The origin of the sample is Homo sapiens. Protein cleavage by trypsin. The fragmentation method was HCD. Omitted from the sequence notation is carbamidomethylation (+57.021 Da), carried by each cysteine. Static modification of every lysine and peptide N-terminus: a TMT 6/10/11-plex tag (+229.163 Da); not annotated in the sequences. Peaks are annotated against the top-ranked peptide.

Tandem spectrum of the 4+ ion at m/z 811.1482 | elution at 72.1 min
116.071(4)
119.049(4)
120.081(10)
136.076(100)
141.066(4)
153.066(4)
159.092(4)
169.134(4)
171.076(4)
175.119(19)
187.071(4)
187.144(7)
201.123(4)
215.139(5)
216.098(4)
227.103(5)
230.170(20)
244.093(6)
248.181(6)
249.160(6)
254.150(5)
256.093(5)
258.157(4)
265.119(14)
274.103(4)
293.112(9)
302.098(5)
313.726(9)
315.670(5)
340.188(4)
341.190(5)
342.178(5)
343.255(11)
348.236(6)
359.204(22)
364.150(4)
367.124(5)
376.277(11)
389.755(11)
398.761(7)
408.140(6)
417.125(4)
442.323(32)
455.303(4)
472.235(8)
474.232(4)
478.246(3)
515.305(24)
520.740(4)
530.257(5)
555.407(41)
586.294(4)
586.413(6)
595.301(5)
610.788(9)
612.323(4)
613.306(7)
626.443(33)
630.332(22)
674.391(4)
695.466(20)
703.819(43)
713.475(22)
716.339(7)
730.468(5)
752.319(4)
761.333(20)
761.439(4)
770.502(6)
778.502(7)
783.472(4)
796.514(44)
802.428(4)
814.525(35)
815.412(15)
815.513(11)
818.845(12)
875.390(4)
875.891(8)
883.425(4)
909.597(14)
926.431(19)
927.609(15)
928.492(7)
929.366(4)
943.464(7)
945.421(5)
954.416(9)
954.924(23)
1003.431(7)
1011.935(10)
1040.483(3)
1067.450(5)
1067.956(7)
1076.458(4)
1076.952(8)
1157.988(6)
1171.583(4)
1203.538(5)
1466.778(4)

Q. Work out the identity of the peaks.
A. imm Y = 136.076, b6-H2O = 796.514, y12(2+) = 703.819, b3 = 555.407, b6 = 814.525, b4 = 626.443, b2 = 442.323, y4 = 515.305, b5 = 713.475, y3 = 359.204, y5 = 630.332, b5-H2O = 695.466, y13(2+) = 761.333, tag ion = 230.170, y8-NH3 = 926.431, y1 = 175.119, b7 = 927.609, b7-H2O = 909.597, internal-YE-CO = 265.119, y14(2+) = 818.845, b1 = 343.255, y18(2+) = 1011.935, y10(2+) = 610.788, y17(2+) = 954.416, internal-YE = 293.112, y8(2+) = 472.235, y19(2+) M+1 = 1076.952, y15(2+) M+1 = 875.891, y19-H2O(2+) M+1 = 1067.956, y8 = 943.464, y18-NH3(2+) = 1003.431, y5-NH3 = 613.306, internal-TL-CO = 187.144, internal-YED = 408.140, y20(2+) = 1157.988, y10-NH3 = 1203.538, y3-H2O = 341.190, internal-EDG = 302.098, internal-DGT-H2O = 256.093, internal-TL = 215.139, y5(2+) = 315.670, y19-H2O(2+) = 1067.450, y3-NH3 = 342.178, y17-H2O(2+) = 945.421, internal-GE = 187.071, y9-NH3(2+) = 520.740, internal-DGT = 274.103, y5-H2O = 612.323, y19(2+) = 1076.458, y15(2+) = 875.390, internal-DDGE = 417.125, y4(2+) = 258.157, y9-NH3 = 1040.483

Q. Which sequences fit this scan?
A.
1) LVIASTLYEDGTLDDGEYNPTDDRPSR (prob. 0.99)

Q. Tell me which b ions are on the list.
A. b1, b2, b3, b4, b5, b6 and b7.

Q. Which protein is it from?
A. DNA-directed RNA polymerases I, II, and III subunit RPABC3 (POLR2H, P52434), residues 58 to 84.